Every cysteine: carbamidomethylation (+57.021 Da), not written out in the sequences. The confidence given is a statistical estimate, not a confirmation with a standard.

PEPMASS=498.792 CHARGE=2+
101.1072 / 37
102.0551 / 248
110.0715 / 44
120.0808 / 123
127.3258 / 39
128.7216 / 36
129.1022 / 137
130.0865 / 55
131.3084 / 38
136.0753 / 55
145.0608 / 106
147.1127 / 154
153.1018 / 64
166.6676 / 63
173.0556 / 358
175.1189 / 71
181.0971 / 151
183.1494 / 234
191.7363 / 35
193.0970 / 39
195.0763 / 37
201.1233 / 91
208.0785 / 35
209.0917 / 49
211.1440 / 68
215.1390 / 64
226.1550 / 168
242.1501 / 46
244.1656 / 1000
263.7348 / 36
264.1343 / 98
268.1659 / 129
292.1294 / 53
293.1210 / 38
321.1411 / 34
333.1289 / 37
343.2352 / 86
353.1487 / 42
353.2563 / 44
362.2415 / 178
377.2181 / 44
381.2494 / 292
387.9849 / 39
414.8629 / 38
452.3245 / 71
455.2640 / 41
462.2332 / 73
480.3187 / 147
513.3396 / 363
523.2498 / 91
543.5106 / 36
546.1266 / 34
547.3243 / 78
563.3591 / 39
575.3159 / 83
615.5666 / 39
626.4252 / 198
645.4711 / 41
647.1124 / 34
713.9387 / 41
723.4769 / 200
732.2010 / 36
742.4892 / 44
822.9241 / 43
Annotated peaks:
- 147.1127: y_1
- 244.1656: y_2
- 343.2352: y_3
- 513.3396: y_5
- 626.4252: y_6
- 723.4769: y_7
- 362.2415: y_7++
- 173.0556: b_1
- 129.1022: y_1-H2O
- 130.0865: y_1-NH3
- 226.1550: y_2-H2O
- 353.1487: b_3-H2O
- 523.2498: b_5-H2O
- 145.0608: a_1
- 183.1494: int PI-CO
- 211.1440: int PI
- 268.1659: int PIG
- 381.2494: int PIGL
- 480.3187: int PIGLV
- 101.1072: immonium K
- 102.0551: immonium E
Best hit: [+43.0058]-ETPIGLVPK
P(correct): 99%
Modifications: carbamylation on the N-terminus; Calculated mass: 995.5651 Da; Bond coverage: 7 of 8; Stretches of unproven order: G5-L6

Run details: The origin of the sample is Homo sapiens. Digestion: trypsin. Spectra were acquired by HCD fragmentation.